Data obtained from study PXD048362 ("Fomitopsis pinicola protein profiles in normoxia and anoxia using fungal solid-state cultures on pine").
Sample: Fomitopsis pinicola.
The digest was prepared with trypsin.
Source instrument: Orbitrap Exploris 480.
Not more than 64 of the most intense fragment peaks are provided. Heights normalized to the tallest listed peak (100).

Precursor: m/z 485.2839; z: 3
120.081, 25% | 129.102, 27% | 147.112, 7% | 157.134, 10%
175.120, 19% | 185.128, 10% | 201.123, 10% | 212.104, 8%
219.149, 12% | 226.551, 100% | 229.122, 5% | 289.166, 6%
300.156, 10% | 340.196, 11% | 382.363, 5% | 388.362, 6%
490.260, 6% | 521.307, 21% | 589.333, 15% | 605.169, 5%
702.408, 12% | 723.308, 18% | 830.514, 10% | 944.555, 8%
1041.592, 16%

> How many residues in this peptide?
13 residues.

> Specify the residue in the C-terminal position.
R, arginine.

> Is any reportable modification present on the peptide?
The answer is no.

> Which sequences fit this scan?
- IADLPNKLVVSER [0.99]

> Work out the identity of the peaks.
175.120 = y1; 490.260 = y4; 589.333 = y5; 702.408 = y6; 830.514 = y7; 944.555 = y8; 1041.592 = y9; 521.307 = y9^2+; 185.128 = b2; 300.156 = b3; 157.134 = a2; 340.196 = PNK internal